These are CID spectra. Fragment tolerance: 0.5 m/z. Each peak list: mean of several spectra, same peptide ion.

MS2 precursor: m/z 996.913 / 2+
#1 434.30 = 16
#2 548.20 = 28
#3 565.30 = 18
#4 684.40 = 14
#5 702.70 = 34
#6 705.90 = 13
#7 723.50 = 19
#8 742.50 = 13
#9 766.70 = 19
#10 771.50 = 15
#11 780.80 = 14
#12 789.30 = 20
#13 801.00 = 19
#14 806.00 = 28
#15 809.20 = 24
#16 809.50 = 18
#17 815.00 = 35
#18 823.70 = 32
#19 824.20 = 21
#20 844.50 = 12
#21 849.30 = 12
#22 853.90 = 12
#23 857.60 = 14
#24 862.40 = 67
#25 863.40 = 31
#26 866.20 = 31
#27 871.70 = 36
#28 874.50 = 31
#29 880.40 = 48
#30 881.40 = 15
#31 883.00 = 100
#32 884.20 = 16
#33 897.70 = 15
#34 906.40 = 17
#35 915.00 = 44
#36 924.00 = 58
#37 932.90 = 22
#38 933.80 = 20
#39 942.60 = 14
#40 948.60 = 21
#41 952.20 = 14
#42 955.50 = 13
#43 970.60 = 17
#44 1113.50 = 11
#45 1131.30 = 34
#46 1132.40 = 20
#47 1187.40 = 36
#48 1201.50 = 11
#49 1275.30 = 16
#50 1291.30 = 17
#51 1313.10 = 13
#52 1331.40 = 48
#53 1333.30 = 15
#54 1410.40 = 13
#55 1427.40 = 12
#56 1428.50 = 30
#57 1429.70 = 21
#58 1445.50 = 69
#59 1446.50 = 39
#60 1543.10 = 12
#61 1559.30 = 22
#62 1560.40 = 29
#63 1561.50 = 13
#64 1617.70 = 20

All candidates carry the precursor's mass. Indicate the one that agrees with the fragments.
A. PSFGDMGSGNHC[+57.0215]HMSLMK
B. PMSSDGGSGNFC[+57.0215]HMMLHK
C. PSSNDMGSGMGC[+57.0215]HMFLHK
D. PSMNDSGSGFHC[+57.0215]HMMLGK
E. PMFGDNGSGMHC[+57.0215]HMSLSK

E. Matches (b and y ions) = 3 for A, 3 for B, 2 for C, 2 for D and 23 for E.

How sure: 0.99
Matched peaks: 434.30 [y4], 565.30 [y5], 862.40 [y7], 1187.40 [y10], 1331.40 [y12], 1445.50 [y13], 723.50 [y13(2+)], 1560.40 [y14], 1617.70 [y15], 809.20 [y15(2+)], 883.00 [y16(2+)], 948.60 [y17(2+)], 548.20 [b5], 806.00 [b8], 1131.30 [b11], 1291.30 [b12], 1428.50 [b13], 1559.30 [b14], 823.70 [b15(2+)], 880.40 [b16(2+)], 924.00 [b17(2+)], 1427.40 [y13-18], 789.30 [b8-17], 1410.40 [b13-18], 863.40 [y7 13C], 1132.40 [b11 13C], 1429.70 [b13 13C], 1446.50 [y13 13C], 1561.50 [y14 13C]